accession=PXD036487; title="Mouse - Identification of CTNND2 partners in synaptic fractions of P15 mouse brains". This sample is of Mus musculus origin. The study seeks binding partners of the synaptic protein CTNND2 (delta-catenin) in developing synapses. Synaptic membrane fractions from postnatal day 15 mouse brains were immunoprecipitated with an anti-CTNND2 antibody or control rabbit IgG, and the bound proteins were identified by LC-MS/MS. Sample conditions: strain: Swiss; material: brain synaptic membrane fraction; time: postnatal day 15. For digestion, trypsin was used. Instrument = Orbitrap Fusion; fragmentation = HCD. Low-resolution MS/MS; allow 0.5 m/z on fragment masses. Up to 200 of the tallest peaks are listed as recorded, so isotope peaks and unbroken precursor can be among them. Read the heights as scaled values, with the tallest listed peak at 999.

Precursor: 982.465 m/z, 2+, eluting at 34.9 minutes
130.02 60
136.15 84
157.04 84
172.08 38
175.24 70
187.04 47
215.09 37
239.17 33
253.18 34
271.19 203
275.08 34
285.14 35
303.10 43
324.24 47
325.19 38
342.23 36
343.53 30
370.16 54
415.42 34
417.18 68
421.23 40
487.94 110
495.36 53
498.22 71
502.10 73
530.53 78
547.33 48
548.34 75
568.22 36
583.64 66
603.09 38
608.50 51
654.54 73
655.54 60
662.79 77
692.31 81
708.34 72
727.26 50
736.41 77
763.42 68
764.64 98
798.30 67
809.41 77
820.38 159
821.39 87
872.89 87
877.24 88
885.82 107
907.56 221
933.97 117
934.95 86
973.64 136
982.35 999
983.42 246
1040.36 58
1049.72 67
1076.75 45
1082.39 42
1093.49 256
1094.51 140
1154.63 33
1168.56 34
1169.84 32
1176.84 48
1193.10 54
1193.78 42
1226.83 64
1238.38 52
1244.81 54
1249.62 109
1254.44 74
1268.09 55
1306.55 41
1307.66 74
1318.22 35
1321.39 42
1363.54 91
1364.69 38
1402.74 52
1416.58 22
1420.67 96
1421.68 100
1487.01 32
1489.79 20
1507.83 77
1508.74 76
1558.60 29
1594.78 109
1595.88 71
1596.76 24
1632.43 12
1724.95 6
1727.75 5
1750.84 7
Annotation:
y1	175.24
y2	303.10
y5	548.34
y7	692.31
y8	763.42
y9	820.38
y10	907.56
y11	1093.49
y11²⁺	547.33
y13	1249.62
y14	1306.55
y15	1363.54
y16	1420.67
y17	1507.83
y18	1594.78
y20	1750.84
b3	271.19
b4	370.16
b17	1416.58
y1-H2O	157.04
y2-H2O	285.14
b3-H2O	253.18
a4	342.23
prec-H2O²⁺	973.64
y9 13C	821.39
y11 13C	1094.51
y15 13C	1364.69
y16 13C	1421.68
y17 13C	1508.74
y18 13C	1595.88
Top candidate: VNGVSSGGGGVWSGAGSTGSQR [99%]
Molecular formula: C79H126N28O31 | Matched intensity: 37% | Backbone bonds with an ion: 16 of 21 | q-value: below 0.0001 | Protein match: Myotubularin-related protein 10 (Mtmr10, Q7TPM9) | Residues: 192-213 | Stretches of unproven order: V1-N2, G10-V11, G16-S17, T18-S20